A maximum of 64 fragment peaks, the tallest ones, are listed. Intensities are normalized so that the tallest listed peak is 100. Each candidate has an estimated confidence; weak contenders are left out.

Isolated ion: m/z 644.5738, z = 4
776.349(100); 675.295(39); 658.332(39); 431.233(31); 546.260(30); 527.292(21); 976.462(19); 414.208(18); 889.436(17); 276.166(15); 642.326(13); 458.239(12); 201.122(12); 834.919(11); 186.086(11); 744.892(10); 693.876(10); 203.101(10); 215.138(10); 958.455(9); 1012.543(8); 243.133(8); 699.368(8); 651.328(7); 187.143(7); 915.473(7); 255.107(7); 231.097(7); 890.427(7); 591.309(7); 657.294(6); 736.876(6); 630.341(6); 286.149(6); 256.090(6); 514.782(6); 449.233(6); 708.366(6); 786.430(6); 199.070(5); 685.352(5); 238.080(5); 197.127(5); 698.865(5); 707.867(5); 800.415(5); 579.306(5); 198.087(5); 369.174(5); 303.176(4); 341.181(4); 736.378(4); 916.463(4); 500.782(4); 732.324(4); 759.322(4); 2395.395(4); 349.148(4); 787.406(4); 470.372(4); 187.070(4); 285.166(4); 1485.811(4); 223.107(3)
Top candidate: RQEIMKEIEGSLGQSLTEDQQR, probability 0.99
Mods: none
Molecular formula: C105H179N33O40S
Error: -1.8 ppm
Cleavages seen: 18 of 21
Protein: DnaK suppressor protein (Modular protein) (dksA, A0A0K2G9N8)
Position in protein: 71-92
Explained peaks: 186.09 is internal GQ, 187.07 is internal EG, 187.14 is internal LT-CO, 197.13 is internal LT-H2O, 201.12 is internal SL, 203.10 is internal TE-CO, 215.14 is internal LT, 231.10 is internal TE, 243.13 is internal EI, 285.17 is b2, 286.15 is y2-NH3, 303.18 is y2, 414.21 is b3, 431.23 is y3, 449.23 is b7-H2O^2, 458.24 is b7^2, 514.78 is b8^2, 527.29 is b4, 546.26 is y4, 579.31 is b9^2, 630.34 is a5, 642.33 is b11-H2O^2, 651.33 is b11^2, 657.29 is y5-H2O, 658.33 is b5, 675.30 is y5, 698.87 is b12-H2O^2, 699.37 is b12-H2O^2 M+1, 707.87 is b12^2, 708.37 is b12^2 M+1, 736.38 is b13^2, 736.88 is b13^2 M+1, 759.32 is y6-NH3, 776.35 is y6, 786.43 is b6, 800.42 is b14^2, 834.92 is b15-H2O^2, 889.44 is y7, 915.47 is b7, 958.46 is y8-H2O, 976.46 is y8

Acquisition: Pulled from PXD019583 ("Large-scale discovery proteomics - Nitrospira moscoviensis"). Material from Nitrospira moscoviensis was analysed. Sample conditions: run type: fraction series; strain: M-1; genome: NZ_CP011801.1; material: cells; medium: NOB mineral salts medium with nitrite; setting: membrane bioreactor, steady state; extract: soluble protein fraction, high pH reversed-phase fractionated; fraction: high pH fraction 4. Digested with trypsin. MS instrument: Q Exactive.